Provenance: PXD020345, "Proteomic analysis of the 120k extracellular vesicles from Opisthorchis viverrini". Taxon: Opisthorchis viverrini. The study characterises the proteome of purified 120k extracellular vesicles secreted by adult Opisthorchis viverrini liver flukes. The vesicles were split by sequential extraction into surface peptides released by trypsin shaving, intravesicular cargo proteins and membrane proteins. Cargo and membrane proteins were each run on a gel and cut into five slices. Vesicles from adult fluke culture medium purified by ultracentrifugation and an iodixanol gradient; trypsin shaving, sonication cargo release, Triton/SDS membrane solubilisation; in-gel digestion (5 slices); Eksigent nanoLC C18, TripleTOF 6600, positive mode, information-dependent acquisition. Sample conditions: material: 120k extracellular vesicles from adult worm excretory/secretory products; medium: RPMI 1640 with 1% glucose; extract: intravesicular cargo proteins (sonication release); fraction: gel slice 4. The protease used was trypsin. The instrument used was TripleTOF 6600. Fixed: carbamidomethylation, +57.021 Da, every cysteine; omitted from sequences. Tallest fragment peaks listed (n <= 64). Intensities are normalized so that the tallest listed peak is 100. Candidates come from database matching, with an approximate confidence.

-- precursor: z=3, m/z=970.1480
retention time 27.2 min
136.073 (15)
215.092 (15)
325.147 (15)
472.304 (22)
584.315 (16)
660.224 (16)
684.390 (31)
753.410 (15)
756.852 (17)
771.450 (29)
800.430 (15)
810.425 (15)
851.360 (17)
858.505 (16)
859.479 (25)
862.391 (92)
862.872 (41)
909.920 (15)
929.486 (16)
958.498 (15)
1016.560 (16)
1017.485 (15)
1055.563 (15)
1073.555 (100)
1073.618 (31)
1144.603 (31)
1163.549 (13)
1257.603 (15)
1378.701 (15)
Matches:
- QVDQIKDSTEIEGSSFAGSASSPDALLR: highly likely
Modifications: none | Share of listed intensity explained: 53% | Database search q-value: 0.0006
Annotation: 1073.555 y11, 684.390 y6, 1144.603 y12, 771.450 y7, 756.852 b14-H2O++, 1016.560 y10, 584.315 b5, 929.486 y9, 325.147 b3-H2O, 753.410 y7-H2O, 810.425 b7-NH3, 909.920 b17-NH3++, 1017.485 b20-NH3++, 1055.563 y11-H2O, 1257.603 b11, 1378.701 y14